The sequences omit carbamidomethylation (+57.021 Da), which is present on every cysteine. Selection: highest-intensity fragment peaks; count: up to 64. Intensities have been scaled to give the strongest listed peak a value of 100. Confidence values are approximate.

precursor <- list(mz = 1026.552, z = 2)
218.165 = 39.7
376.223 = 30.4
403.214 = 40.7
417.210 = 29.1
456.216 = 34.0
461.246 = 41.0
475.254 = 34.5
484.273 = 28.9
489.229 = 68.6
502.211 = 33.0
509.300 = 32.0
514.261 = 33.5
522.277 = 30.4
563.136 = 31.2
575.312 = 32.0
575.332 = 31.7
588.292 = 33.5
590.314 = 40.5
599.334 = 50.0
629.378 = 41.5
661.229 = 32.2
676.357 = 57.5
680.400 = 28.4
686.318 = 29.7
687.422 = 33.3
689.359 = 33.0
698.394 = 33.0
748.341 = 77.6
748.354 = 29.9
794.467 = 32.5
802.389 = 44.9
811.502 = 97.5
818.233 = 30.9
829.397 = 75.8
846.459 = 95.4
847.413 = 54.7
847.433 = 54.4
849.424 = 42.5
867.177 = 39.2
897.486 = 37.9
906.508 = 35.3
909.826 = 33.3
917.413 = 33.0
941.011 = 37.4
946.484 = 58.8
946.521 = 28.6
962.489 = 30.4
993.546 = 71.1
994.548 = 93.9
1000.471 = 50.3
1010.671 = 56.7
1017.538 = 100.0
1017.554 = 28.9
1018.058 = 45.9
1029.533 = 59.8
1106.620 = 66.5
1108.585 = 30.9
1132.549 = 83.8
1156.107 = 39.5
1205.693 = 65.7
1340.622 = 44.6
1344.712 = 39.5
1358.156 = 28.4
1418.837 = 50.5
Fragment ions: 376.223 (y_4), 575.312 (y_7 +AGA), 676.357 (y_8 +T), 846.459 (y_10 +GI), 993.546 (y_11 +F), 1106.620 (y_12 +L), 1205.693 (y_13 +V), 748.354 (b_7), 847.413 (b_8 +V), 946.484 (b_9 +V), 829.397 (b_8-H2O), 1017.554 (parent-H2O++), 1018.058 (parent-NH3++)
Likeliest peptide: TASPDYLVVLFGITAGATGAK
Estimated probability: 0.90
Not ruled out: n/a
Theoretical neutral mass: 2051.0939 Da
Share of listed intensity explained: 24%
Bond coverage: 8 of 20
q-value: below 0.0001
Stretches of unproven order: T1-L7, G12-I13, A15-A17, T18-K21

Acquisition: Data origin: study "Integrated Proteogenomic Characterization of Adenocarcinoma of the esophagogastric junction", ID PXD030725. Origin (species): Homo sapiens. Sample conditions: material: esophagogastric junction tissue. Proteolytic enzyme: trypsin. Instrument for these spectra: autoflex.